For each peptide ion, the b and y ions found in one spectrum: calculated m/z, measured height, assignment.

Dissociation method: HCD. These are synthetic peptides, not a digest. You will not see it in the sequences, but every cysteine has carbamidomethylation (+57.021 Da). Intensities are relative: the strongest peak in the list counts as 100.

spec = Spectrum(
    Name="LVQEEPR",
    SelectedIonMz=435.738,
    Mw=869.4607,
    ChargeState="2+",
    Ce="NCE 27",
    MZ=[175.119, 213.160, 272.172, 329.661, 341.218, 379.196, 401.214, 530.257, 658.315, 757.384],
    relInt=[2, 23, 28, 11, 3, 6, 7, 24, 100, 11],
    ann=["y1", "b2", "y2", "y5++", "b3", "y6++", "y3", "y4", "y5", "y6"]
)

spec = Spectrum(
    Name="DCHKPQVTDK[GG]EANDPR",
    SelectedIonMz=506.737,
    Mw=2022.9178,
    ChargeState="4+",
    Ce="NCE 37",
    MZ=[175.119, 272.172, 276.065, 413.124, 433.203, 483.727, 501.242, 541.240, 572.279, 701.321, 766.330, 865.398, 1081.473],
    relInt=[10, 100, 3, 5, 2, 3, 4, 11, 8, 3, 1, 1, 1],
    ann=["y1", "y2", "b2", "b3", "b7++", "b8++", "y4", "b9++", "y5", "y6", "b6", "b7", "b9"]
)

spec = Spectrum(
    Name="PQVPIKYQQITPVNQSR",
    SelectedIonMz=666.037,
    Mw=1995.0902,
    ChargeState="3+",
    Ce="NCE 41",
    MZ=[175.119, 226.119, 262.151, 325.187, 390.210, 504.252, 535.324, 603.321, 700.374, 801.421, 914.505, 1042.564, 1170.623, 1333.686],
    relInt=[41, 100, 9, 18, 5, 12, 2, 7, 31, 12, 9, 6, 6, 4],
    ann=["y1", "b2", "y2", "b3", "y3", "y4", "b5", "y5", "y6", "y7", "y8", "y9", "y10", "y11"]
)

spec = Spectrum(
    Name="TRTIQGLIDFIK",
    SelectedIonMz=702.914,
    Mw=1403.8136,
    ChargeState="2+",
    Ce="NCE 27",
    MZ=[147.113, 260.197, 407.265, 499.785, 770.452, 883.536, 998.563, 1145.631, 1258.715],
    relInt=[50, 33, 50, 33, 17, 17, 100, 67, 50],
    ann=["y1", "y2", "y3", "b9++", "b7", "b8", "b9", "b10", "b11"]
)

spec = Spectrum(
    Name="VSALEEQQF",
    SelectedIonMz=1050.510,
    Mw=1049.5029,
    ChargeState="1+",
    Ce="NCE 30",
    MZ=[166.086, 187.108, 258.145, 294.145, 371.229, 422.203, 500.271, 551.246, 629.314, 680.289, 757.373, 885.431],
    relInt=[55, 22, 100, 90, 75, 43, 86, 16, 65, 10, 63, 29],
    ann=["y1", "b2", "b3", "y2", "b4", "y3", "b5", "y4", "b6", "y5", "b7", "b8"]
)

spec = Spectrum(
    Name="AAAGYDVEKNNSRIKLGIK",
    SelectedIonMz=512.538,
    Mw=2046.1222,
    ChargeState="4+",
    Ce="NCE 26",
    MZ=[136.074, 143.081, 147.113, 214.119, 538.649, 593.004, 612.011, 635.690, 659.369, 700.423, 807.470],
    relInt=[1, 18, 1, 2, 2, 5, 26, 100, 20, 2, 2],
    ann=["Y immonium", "b2", "y1", "b3", "y14+++", "y15+++", "y16+++", "y17+++", "y18+++", "y12++", "y14++"]
)

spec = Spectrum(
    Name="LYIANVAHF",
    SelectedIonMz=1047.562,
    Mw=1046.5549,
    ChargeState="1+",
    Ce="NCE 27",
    MZ=[277.155, 303.145, 374.182, 461.276, 473.251, 575.319, 587.294, 658.331, 674.387, 745.424, 771.415, 882.483],
    relInt=[23, 100, 81, 14, 31, 24, 37, 48, 47, 38, 22, 92],
    ann=["b2", "y2", "y3", "b4", "y4", "b5", "y5", "y6", "b6", "b7", "y7", "b8"]
)

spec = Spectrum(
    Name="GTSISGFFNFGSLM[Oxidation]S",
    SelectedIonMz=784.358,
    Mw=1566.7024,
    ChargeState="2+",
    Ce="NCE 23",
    MZ=[246.108, 253.085, 359.193, 366.169, 446.225, 453.201, 510.223, 650.314, 657.291, 771.334, 797.383, 911.426, 918.403, 1058.494, 1065.471, 1122.492, 1202.548, 1209.525, 1315.632],
    relInt=[11, 100, 26, 24, 29, 13, 44, 29, 55, 50, 14, 17, 91, 23, 12, 31, 17, 56, 17],
    ann=["b3", "y2", "b4", "y3", "b5", "y4", "y5", "b7", "y6", "y7", "b8", "b9", "y8", "b10", "y9", "y10", "b12", "y11", "b13"]
)

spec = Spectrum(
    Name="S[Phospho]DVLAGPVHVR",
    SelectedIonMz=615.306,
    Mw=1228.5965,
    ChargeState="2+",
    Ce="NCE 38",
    MZ=[175.119, 274.187, 283.033, 304.187, 332.698, 368.217, 382.101, 411.246, 607.367, 664.389, 735.426, 848.510],
    relInt=[47, 11, 10, 7, 12, 6, 34, 13, 25, 89, 100, 60],
    ann=["y1", "y2", "b2", "y5++", "y6++", "y7++", "b3", "y3", "y5", "y6", "y7", "y8"]
)

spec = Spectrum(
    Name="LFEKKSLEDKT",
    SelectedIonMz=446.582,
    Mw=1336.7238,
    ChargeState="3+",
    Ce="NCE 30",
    MZ=[120.066, 248.160, 261.160, 363.187, 390.202, 410.724, 474.772, 492.230, 539.293, 545.793, 605.314, 609.840, 612.827, 692.346, 733.424, 820.441, 948.536],
    relInt=[38, 21, 21, 14, 3, 2, 24, 14, 36, 7, 7, 10, 100, 17, 7, 17, 9],
    ann=["y1", "y2", "b2", "y3", "b3", "y7++", "y8++", "y4", "y9++", "b9++", "y5", "b10++", "y10++", "y6", "b6", "y7", "y8"]
)